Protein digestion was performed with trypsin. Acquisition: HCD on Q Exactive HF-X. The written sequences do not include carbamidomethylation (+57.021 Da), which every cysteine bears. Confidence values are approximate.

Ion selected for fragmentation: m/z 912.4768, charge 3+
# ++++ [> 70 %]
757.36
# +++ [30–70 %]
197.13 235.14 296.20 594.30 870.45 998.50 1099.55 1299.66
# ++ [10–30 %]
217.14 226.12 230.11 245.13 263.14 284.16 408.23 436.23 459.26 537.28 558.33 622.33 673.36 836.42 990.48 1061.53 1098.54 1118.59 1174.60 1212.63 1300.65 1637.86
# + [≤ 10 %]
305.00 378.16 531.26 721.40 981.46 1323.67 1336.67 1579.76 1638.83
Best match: YVPVVYVDYPGAISLTQIYGTFNR (0.99)
Modifications: none; Chemical formula: C130H191N29O36; Theoretical neutral mass: 2734.4007 Da; Mass error: +2.9 ppm; Explained intensity: 73%; Cleavages seen: 15 of 23; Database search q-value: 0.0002; Stretches of unproven order: Y1-V2, P3-V4, V7-Y9, P10-A12, F22-R24
Annotated peaks: 197.13 [VP internal], 226.12 [PGA internal], 230.11 [TQ internal], 235.14 [a2], 263.14 [b2], 296.20 [VPV internal], 378.16 [YVD internal], 436.23 [y3], 459.26 [b4], 537.28 [y4], 558.33 [b5], 594.30 [y5], 673.36 [PVVYVD internal], 721.40 [b6], 757.36 [y6], 870.45 [y7], 998.50 [y8], 1098.54 [b9], 1099.55 [y9], 1212.63 [y10], 1299.66 [y11], 1323.67 [b12], 1637.86 [y15]